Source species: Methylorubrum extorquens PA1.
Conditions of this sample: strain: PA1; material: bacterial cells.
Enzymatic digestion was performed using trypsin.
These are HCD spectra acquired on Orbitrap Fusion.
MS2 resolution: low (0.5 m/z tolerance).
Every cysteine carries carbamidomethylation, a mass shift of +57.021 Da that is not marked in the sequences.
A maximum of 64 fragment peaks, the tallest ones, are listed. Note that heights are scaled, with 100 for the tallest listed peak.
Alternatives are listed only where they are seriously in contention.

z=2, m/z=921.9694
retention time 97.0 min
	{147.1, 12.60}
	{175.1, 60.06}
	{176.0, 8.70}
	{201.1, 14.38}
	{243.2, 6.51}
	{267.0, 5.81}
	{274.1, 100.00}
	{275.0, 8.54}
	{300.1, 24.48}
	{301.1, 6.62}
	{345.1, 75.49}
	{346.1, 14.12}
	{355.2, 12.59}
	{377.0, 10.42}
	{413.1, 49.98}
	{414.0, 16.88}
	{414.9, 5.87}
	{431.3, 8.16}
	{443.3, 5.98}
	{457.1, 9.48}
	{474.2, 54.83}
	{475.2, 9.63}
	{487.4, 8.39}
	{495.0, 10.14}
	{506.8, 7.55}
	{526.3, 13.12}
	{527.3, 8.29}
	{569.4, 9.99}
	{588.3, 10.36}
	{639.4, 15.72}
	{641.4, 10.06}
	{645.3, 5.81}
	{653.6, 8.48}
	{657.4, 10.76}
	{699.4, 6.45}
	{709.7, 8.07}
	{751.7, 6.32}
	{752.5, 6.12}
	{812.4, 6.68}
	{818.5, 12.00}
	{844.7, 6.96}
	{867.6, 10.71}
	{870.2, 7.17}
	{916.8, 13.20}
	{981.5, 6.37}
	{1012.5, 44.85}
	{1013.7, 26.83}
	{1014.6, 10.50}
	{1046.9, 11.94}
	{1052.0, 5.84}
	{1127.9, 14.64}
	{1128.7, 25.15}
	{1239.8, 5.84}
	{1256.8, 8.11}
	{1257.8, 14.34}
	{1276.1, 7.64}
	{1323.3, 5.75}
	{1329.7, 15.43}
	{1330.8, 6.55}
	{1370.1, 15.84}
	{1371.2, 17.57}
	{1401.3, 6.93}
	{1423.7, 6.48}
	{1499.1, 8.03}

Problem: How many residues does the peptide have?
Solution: Peptide length = 15 residues.

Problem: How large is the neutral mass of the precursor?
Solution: A neutral mass of 1841.924 Da follows from (m/z − 1.00728) × 2.

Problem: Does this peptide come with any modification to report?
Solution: Yes, report carbamylation on the N-terminus.

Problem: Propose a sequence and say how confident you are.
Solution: [Carbamyl]-MVAELEDPYILIHEK
Certainty: fairly high, 85%
Other possibilities: another sequence or form (very low, 15%)

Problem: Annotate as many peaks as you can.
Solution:
147.1,y1 or a1
175.1,b1
274.1,b2
345.1,b3
413.1,y3
414.0,y3 isotope
474.2,b4
475.2,b4 isotope
506.8,y8++
526.3,y4
569.4,b5-H2O
639.4,y5
699.4,b6-NH3
1012.5,y8
1013.7,y8 isotope
1239.8,y10-NH3
1256.8,y10

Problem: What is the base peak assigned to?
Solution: m/z 274.1 is labelled b2, which refers to the first 2 residues (MV), charge 1+.